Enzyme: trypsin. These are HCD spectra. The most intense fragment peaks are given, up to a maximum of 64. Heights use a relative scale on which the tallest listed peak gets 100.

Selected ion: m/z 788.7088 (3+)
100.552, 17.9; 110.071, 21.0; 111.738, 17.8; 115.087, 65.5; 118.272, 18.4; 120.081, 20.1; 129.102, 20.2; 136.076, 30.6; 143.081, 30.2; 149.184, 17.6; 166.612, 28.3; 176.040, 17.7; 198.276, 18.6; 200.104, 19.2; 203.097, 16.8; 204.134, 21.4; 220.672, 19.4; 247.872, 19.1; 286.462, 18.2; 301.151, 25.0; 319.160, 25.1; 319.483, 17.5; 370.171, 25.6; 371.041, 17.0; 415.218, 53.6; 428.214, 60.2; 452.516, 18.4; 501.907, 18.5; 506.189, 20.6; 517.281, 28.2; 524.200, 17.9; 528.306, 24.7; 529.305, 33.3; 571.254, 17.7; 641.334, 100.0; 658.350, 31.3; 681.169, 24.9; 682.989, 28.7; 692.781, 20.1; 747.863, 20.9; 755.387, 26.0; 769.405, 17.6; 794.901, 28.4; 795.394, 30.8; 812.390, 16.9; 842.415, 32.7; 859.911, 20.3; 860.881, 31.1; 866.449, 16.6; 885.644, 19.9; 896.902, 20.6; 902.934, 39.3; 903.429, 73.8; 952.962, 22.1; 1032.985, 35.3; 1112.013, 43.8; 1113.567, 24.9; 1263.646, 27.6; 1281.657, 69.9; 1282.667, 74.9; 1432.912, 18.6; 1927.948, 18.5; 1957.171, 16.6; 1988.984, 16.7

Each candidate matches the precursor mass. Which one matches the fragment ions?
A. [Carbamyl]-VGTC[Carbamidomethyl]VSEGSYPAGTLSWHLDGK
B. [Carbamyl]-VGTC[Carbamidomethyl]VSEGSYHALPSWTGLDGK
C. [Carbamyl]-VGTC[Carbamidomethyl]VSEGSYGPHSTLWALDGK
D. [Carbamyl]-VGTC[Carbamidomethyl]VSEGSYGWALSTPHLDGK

[Carbamyl]-VGTC[Carbamidomethyl]VSEGSYPAGTLSWHLDGK, listed as A. Matched fragment ions of the b and y series: 12 for A, 9 for B, 9 for C and 9 for D.

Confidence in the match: 0.99
Matched peaks:
110.071: Imm-H
115.087: a1
129.102: y1-H2O
136.076: Imm-Y
143.081: b1
200.104: b2
204.134: y2
301.151: b3
319.160: y3
415.218: y4-NH3
641.334: y12++
755.387: y6
794.901: y15++
842.415: y7
902.934: y17++
903.429: y17++ iso1
1113.567: y10
1263.646: y12-H2O
1281.657: y12
1282.667: y12 iso1